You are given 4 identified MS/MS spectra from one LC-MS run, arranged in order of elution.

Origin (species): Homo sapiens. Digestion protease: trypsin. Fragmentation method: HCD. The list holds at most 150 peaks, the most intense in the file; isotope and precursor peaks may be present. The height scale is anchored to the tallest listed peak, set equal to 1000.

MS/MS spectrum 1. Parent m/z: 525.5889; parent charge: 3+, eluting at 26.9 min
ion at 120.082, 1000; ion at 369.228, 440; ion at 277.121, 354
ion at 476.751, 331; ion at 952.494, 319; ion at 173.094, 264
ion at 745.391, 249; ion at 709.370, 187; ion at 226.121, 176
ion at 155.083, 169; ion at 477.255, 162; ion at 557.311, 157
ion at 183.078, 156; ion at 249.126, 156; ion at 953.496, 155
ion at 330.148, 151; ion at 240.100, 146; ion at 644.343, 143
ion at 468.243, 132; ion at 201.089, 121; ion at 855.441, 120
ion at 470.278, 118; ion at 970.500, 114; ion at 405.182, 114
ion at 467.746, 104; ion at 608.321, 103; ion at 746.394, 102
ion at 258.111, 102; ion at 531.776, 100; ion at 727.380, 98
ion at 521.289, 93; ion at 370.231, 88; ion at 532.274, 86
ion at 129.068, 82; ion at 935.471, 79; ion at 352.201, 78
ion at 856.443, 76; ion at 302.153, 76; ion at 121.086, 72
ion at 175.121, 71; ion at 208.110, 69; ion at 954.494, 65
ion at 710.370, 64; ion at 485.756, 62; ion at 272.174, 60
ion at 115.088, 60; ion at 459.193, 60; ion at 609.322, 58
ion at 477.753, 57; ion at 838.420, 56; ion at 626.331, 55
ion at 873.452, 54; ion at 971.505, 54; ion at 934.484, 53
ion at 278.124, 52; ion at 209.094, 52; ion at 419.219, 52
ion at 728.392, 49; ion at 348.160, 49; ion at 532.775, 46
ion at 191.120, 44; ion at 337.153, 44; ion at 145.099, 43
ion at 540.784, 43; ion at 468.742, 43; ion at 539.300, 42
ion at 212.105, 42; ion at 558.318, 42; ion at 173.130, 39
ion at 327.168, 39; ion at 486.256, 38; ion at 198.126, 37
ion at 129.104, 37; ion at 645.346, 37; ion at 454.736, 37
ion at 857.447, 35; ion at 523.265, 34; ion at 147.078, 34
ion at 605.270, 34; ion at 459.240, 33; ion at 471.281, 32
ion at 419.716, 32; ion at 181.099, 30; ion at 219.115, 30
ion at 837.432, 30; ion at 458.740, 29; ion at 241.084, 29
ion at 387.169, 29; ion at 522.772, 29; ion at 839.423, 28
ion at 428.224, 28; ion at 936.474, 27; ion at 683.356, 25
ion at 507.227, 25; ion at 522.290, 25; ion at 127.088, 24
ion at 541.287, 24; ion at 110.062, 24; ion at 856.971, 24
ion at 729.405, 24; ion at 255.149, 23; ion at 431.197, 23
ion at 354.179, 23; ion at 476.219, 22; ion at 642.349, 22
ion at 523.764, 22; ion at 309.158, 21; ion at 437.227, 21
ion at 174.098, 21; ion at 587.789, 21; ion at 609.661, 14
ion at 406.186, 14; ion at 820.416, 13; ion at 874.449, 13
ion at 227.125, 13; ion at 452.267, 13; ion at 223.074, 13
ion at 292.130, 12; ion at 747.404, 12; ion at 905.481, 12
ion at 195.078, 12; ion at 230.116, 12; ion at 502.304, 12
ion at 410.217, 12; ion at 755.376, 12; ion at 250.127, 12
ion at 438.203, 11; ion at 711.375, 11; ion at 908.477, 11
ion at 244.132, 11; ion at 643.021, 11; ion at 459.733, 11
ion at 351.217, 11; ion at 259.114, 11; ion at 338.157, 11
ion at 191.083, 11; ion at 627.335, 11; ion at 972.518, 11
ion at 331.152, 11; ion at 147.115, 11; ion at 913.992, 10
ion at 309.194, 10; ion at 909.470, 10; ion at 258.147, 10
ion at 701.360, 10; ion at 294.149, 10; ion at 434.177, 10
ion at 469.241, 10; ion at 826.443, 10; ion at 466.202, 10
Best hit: EAFEQPQTSSTPPR
Estimated probability: 99%
Modified residues: none
Formula: C67H103N19O25
Fragment matches:
ion	m/z
y1	175.121
y2	272.174
y3	369.228
y4	470.278
y5	557.311
y6	644.343
y7	745.391
y8	873.452
y8^2	437.227
y9	970.500
y9^2	485.756
b2	201.089
b3	348.160
y2-NH3	255.149
y3-H2O	351.217
y3-NH3	352.201
y4-H2O	452.267
y5-H2O	539.300
y6-H2O	626.331
y7-H2O	727.380
y8-H2O	855.441
y8-H2O^2	428.224
y9-H2O	952.494
y9-H2O^2	476.751
y10-H2O^2	540.784
b2-H2O	183.078
b3-H2O	330.148
b4-H2O	459.193
a2	173.094
internal AF-CO	191.120
internal QP-CO	198.126
internal QT-H2O	212.105
internal AF	219.115
internal QP	226.121
internal QT	230.116
internal EQ-H2O	240.100
internal FE-CO	249.126
internal EQ	258.111
internal FE	277.121
internal PQT-H2O	309.158
internal PQT	327.168
internal QPQ	354.179
internal FEQ-H2O	387.169
internal FEQ	405.182
internal AFEQ	476.219
imm F	120.082
imm F+i	121.086
a2+i	174.098
internal QP+i	227.125
internal FE-CO+i	250.127
internal EQ+i	259.114
internal FE+i	278.124
b3-H2O+i	331.152
y3+i	370.231
internal FEQ+i	406.186
y4+i	471.281
y9-H2O^2+i	477.255
y9-H2O^2+2i	477.753
y9^2+i	486.256
y10-H2O^2+i	541.287
y5+i	558.318
y6-H2O+i	627.335
y6+i	645.346
y7+i	746.394
y7+2i	747.404
y8-H2O+i	856.443
y8-H2O+2i	857.447
y8+i	874.449
y9-H2O+i	953.496
y9-H2O+2i	954.494
y9+i	971.505

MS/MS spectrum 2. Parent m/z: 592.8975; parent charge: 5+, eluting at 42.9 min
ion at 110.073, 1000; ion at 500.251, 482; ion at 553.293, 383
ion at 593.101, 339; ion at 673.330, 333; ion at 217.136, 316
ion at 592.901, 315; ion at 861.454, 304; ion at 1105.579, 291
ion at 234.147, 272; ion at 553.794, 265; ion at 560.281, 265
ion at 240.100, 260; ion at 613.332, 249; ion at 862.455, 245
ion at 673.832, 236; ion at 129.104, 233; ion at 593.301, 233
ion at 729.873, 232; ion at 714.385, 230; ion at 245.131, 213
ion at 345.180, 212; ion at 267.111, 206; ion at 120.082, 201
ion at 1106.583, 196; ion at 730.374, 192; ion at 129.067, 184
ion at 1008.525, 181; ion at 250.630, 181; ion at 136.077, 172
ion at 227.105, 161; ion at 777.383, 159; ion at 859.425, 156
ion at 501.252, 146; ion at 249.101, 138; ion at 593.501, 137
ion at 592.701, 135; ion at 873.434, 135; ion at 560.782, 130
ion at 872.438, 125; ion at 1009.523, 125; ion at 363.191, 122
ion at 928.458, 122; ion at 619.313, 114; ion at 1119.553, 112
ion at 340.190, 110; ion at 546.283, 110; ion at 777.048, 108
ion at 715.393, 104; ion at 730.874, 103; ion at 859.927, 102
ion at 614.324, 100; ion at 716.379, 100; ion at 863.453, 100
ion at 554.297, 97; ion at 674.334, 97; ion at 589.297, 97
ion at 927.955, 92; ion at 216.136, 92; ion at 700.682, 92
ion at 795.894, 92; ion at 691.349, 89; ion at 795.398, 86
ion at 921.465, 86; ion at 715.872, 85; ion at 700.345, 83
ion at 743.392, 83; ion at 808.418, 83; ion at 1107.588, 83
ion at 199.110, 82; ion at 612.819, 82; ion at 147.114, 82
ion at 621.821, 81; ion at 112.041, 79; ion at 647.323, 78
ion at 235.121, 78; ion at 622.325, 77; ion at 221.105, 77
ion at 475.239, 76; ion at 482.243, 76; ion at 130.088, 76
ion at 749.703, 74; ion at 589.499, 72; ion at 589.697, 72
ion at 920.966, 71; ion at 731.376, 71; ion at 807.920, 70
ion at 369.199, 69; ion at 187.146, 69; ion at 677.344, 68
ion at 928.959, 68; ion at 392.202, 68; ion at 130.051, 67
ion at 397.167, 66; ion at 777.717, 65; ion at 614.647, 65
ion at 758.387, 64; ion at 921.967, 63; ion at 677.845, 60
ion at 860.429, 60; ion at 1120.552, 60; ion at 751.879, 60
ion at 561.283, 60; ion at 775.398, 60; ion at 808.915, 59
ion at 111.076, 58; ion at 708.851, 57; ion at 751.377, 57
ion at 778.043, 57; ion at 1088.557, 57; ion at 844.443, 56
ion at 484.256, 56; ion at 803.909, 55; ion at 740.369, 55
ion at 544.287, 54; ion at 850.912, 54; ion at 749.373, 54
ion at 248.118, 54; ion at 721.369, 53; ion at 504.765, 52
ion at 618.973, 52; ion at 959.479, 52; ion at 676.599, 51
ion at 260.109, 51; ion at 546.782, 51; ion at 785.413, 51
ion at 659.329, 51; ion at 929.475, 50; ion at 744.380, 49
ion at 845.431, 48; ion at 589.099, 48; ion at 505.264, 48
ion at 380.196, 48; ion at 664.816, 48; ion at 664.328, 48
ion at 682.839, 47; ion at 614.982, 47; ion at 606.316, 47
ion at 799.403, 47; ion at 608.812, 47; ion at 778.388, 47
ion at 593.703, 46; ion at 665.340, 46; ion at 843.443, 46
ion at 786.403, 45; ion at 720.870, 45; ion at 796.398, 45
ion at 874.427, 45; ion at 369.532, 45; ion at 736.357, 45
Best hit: KNSKERPTYPELM[+15.9949]QHPFFTLHESK
Estimated probability: 85%
Modified residues: oxidation on M13
Formula: C133H202N36O39S
Fragment matches:
ion	m/z
y1	147.114
y2	234.147
y3	363.191
y4	500.251
y4^2	250.630
y5	613.332
y6	714.385
y7	861.454
y8	1008.525
y8^2	504.765
y9	1105.579
y9^2	553.293
y9^3	369.199
y10^2	621.821
b15^3	619.313
y1-H2O	129.104
y1-NH3	130.088
y2-H2O	216.136
y3-H2O	345.180
y4-H2O	482.243
y7-H2O	843.443
y9-NH3	1088.557
y10-H2O^2	612.819
y11-NH3^2	677.344
b9-NH3^2	544.287
prec-NH3^5	589.499
internal PT	199.110
internal PF-CO	217.136
internal PE	227.105
internal HP	235.121
internal PF	245.131
internal HE-H2O	249.101
internal HE	267.111
internal PEL	340.190
internal LHE	380.196
internal PFF	392.202
internal ERPT	484.256
internal PFFTLH	743.392
imm H	110.073
imm F	120.082
imm Y	136.077
imm H+i	111.076
y9^3+i	369.532
y4+i	501.252
y8^2+i	505.264
y9^2+i	553.794
y9^2+2i	554.297
prec-NH3^5+i	589.697
y10^2+i	622.325
y11-NH3^2+i	677.845
y6+i	715.393
y7+i	862.455
y7+2i	863.453
y8+i	1009.523
y9+i	1106.583
y9+2i	1107.588

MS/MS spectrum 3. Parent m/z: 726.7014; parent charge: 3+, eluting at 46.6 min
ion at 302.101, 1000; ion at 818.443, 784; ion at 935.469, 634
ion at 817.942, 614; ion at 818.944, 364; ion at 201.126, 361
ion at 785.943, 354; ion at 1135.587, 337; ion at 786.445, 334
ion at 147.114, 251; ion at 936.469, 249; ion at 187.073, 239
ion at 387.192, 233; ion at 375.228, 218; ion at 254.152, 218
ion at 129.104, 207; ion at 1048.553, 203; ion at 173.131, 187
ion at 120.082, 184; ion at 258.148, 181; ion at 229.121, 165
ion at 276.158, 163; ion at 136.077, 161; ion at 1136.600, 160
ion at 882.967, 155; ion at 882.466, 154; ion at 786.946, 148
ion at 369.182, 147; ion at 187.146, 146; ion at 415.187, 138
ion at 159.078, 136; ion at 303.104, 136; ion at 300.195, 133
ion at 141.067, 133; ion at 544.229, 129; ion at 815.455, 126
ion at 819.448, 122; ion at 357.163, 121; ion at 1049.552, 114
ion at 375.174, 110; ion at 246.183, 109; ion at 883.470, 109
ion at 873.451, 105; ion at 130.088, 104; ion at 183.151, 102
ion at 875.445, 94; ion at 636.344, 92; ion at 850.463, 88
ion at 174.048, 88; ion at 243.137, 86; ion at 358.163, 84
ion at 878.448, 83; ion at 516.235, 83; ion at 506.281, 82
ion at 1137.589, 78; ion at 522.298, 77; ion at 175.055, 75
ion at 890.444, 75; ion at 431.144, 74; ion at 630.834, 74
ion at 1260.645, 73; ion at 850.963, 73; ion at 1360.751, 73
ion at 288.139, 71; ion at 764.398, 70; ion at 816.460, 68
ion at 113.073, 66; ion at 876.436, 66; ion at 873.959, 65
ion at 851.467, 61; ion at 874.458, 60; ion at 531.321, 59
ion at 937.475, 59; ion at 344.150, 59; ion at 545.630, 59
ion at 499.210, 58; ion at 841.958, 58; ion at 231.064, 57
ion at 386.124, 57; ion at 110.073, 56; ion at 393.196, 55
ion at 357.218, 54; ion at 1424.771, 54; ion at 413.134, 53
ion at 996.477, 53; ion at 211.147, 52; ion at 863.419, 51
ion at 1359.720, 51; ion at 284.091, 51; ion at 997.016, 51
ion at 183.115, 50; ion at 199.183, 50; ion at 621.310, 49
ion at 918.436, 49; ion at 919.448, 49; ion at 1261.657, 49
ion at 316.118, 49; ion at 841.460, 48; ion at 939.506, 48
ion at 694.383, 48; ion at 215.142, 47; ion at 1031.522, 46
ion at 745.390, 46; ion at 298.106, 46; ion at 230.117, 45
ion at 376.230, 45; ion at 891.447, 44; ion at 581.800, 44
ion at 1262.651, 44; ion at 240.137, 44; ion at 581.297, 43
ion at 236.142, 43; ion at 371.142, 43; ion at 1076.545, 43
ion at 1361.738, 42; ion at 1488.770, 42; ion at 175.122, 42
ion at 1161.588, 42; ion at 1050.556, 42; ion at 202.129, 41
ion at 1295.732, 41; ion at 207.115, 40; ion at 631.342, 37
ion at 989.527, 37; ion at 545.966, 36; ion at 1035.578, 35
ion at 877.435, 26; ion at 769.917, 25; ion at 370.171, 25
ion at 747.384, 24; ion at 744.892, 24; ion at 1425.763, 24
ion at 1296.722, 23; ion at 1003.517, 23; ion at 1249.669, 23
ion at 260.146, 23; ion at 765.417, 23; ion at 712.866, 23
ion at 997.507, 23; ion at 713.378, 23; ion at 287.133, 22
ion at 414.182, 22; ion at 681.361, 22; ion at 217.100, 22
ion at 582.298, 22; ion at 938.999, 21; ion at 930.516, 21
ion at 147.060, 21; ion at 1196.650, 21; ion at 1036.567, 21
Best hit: ADDLEPIM[+15.9949]ELGRGAYGVVEK
Estimated probability: 99%
Modified residues: oxidation on M8
Formula: C94H152N24O33S
Fragment matches:
ion	m/z
y1	147.114
y2	276.158
y3	375.228
y5	531.321
y6	694.383
y7	765.417
y10	1035.578
y13^2	712.866
y15^2	817.942
y16^2	882.466
y17^2	938.999
b2	187.073
b3	302.101
b4	415.187
b5	544.229
y1-H2O	129.104
y1-NH3	130.088
y2-H2O	258.148
y3-H2O	357.218
y12-NH3^2	630.834
y15-CH4SO^2	785.943
y16-CH4SO^2	850.463
y16-H2O^2	873.451
b3-H2O	284.091
a2	159.078
a4	387.192
a5	516.235
internal DDL	344.150
internal DLE	358.163
imm Y	136.077
b3+i	303.104
y3+i	376.230
y15-CH4SO^2+i	786.445
y15-CH4SO^2+2i	786.946
y15^2+i	818.443
y15^2+2i	818.944
y15^2+3i	819.448
y16-CH4SO^2+i	850.963
y16-CH4SO^2+2i	851.467
y16-H2O^2+i	873.959
y16-H2O^2+2i	874.458
y16^2+i	882.967
y16^2+2i	883.470

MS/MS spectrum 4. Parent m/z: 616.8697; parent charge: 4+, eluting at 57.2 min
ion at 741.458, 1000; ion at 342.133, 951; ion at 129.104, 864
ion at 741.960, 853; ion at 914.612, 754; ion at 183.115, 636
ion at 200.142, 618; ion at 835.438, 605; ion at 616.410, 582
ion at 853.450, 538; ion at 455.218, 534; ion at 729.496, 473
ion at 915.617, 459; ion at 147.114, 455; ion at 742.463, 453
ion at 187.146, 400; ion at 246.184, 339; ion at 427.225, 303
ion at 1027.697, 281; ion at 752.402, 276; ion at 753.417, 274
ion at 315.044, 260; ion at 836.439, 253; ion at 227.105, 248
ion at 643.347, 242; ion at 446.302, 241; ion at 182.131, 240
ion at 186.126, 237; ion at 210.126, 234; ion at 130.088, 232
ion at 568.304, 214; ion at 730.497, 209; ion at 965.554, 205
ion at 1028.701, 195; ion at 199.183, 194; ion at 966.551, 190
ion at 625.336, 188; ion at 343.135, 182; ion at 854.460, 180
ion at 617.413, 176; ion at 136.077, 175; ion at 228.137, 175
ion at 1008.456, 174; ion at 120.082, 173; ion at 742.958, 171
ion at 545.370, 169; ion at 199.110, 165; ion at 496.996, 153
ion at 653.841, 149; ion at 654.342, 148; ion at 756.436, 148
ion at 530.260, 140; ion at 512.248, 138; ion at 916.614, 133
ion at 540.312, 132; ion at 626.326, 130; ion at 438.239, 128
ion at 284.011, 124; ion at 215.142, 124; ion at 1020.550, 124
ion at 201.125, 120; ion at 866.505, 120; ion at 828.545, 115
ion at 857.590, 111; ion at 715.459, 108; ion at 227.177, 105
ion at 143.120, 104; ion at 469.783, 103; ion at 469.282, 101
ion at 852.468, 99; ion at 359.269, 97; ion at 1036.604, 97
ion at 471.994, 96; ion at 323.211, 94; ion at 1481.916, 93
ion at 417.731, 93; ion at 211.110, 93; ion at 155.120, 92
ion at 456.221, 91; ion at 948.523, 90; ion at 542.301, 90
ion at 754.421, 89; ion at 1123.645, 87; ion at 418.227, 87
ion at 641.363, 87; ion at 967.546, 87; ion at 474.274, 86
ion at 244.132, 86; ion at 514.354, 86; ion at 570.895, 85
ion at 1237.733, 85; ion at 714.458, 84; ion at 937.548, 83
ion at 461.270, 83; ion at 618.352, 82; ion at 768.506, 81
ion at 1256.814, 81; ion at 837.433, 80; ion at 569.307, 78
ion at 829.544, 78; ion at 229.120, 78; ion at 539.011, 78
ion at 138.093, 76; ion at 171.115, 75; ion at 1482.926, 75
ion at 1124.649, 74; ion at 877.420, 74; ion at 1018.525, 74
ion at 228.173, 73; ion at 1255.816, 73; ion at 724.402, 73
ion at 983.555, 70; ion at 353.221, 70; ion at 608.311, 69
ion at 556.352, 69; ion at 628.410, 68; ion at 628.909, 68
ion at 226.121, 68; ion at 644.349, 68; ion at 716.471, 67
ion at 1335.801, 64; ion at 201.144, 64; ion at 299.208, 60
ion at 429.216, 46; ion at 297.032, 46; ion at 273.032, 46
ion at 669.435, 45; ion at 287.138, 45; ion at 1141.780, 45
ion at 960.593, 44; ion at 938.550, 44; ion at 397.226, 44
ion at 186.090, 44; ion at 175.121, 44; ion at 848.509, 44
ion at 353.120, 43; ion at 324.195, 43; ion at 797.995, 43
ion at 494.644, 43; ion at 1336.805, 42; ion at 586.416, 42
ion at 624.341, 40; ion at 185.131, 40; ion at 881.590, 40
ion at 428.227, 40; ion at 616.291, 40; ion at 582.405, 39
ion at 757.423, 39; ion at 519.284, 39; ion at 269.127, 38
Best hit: QVIDKGQTIPEDILGKIAVSIVK
Estimated probability: 99%
Modified residues: none
Formula: C111H194N28O34
Fragment matches:
ion	m/z
y1	147.114
y2	246.184
y3	359.269
y4	446.302
y5	545.370
y7	729.496
y8	857.590
y9	914.612
y10	1027.697
y10^2	514.354
y11^2	570.895
y12	1255.816
y12^2	628.410
y14	1481.916
y14^2	741.458
y14^3	494.644
y15^2	797.995
b2	228.137
b6	641.363
b9	983.555
y1-H2O	129.104
y1-NH3	130.088
y2-H2O	228.173
y4-NH3^2	215.142
b2-H2O	210.126
b2-NH3	211.110
b3-H2O	323.211
b3-NH3	324.195
b4-H2O	438.239
b6-NH3	624.341
b7-NH3	752.402
b8-H2O	852.468
b8-NH3	853.450
b8-NH3^2	427.225
b9-H2O	965.554
b12-H2O^2	653.841
a2	200.142
internal LG-CO	143.120
internal LG	171.115
internal SI-H2O	183.115
internal IA	185.131
internal GQ	186.090
internal KG	186.126
internal PE-CO	199.110
internal IL-CO	199.183
internal SI	201.125
internal PE	227.105
internal IL	227.177
internal ID	229.120
internal DK	244.132
internal GQT-H2O	269.127
internal GQT	287.138
internal PED	342.133
internal DKGQ	429.216
internal IPED	455.218
internal PEDIL	568.304
a2+i	201.144
internal PED+i	343.135
internal IPED+i	456.221
internal PEDIL+i	569.307
y12^2+i	628.909
b12-H2O^2+i	654.342
y7+i	730.497
y14^2+i	741.960
y14^2+2i	742.463
y14^2+3i	742.958
b8-NH3+i	854.460
y9+i	915.617
y9+2i	916.614
b9-H2O+i	966.551
b9-H2O+2i	967.546
y10+i	1028.701
y12+i	1256.814
y14+i	1482.926